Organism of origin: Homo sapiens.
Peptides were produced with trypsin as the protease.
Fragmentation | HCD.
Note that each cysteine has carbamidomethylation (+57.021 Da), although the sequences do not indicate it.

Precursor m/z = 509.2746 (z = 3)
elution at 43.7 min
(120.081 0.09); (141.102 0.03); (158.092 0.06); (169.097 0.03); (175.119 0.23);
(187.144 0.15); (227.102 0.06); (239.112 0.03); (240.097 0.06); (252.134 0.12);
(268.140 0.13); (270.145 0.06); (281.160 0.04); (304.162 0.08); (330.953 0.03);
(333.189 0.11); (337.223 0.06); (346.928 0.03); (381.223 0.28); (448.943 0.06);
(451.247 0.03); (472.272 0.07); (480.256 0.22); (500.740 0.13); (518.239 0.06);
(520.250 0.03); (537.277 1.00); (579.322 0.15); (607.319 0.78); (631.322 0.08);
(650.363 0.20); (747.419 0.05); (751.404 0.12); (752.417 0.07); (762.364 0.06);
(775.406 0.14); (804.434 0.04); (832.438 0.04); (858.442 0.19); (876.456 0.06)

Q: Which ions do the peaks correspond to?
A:
y1 +R	175.119
y3 +SA	333.189
y4 +F	480.256
y5 +G	537.277
y6 +L	650.363
y7 +T	751.404
b2 +[Gln->pyro-Glu]-QR	268.140
b3 +L	381.223
b5 +PE	607.319
b5++	304.162
b7 +PA	775.406
b8 +T	876.456
y1-NH3	158.092
y5-NH3	520.250
y8-H2O	804.434
y9-H2O++	451.247
b8-H2O	858.442
a5	579.322
a7	747.419
int. PA-CO	141.102
int. PA	169.097
int. PE	227.102
int. PAT-H2O	252.134
int. PAT	270.145
F immonium	120.081

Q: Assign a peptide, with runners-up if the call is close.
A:
1. [Gln->pyro-Glu]-QRLPEPATLGFSAR - confident, 99%

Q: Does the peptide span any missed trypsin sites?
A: Yes: after R2 (1 in all).